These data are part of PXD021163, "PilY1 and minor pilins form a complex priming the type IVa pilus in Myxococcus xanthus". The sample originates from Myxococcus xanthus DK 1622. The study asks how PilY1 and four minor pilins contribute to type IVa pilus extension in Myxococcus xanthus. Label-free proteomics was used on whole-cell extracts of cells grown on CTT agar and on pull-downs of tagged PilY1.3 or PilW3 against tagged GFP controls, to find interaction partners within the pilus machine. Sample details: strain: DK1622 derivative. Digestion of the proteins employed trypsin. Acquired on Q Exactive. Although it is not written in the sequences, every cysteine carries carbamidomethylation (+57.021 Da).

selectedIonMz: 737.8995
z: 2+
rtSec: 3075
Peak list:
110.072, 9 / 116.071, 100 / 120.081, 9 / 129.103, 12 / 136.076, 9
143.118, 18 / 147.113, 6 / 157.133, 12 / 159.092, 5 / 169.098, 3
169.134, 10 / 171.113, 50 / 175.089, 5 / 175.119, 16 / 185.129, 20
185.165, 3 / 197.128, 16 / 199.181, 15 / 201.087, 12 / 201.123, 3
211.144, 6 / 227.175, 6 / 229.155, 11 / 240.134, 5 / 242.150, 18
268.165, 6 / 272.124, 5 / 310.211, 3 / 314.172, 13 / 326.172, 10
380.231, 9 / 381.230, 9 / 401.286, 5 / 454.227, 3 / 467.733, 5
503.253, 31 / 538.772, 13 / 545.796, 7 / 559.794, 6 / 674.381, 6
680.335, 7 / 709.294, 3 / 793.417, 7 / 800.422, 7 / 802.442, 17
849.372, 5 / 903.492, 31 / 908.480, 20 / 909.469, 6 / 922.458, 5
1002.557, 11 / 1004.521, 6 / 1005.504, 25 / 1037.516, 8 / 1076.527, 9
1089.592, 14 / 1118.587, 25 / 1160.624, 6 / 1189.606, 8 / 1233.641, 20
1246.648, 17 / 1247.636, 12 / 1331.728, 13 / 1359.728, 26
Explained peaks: y1 (116.071), y2 (229.155), y8 (908.480), y9 (1037.516), y11 (1233.641), b2 (171.113), b3 (242.150), b12 (1246.648), b13 (1359.728), y2-H2O (211.144), y7-H2O (793.417), y10-H2O (1118.587), y10-H2O 2+ (559.794), b8-H2O (802.442), a2 (143.118), a13 (1331.728), int. AL-CO (157.133), int. AP (169.098), int. PV-CO (169.134), int. AL (185.129), int. PV (197.128), int. EA (201.087), int. AAP (240.134), int. APV (268.165), int. EAL (314.172), int. PVE (326.172), int. PRPEEA (680.335)
Top hit: VAAPVEPRPEEALP
Chance of being right: 0.90
Alternative assignments: none
Mods: none
Error: +1.2 ppm
Bond coverage: 6 of 13
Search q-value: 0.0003
From protein: Acyl carrier protein (acp, Q1CXW9)
Protein positions: 72-85
Residues the ladder does not order: V1-A2, P4-V5, P7-A12